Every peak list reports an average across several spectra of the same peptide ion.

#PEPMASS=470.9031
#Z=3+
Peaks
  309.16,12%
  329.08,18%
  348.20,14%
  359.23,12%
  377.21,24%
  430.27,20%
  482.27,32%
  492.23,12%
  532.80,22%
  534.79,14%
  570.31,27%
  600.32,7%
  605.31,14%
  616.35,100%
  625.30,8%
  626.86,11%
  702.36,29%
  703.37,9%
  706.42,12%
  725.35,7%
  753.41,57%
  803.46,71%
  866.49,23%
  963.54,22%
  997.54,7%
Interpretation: EGC[Carbamidomethyl]TPLHWAAIR (0.99)
Mods: carbamidomethylation on C3 | Chemical formula: C62H95N19O17S | Explained intensity: 61% | Residues whose order the peaks leave open: E1-C3, A10-R12
Ions assigned: 359.23 = y3 | 430.27 = y4 | 616.35 = y5 | 753.41 = y6 | 377.21 = y6^2 | 866.49 = y7 | 963.54 = y8 | 482.27 = y8^2 | 532.80 = y9^2 | 329.08 = b3-H2O | 348.20 = internal PLH | 605.31 = internal PLHWA

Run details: Organism(s): Zea mays. Ion dissociation was performed by CID.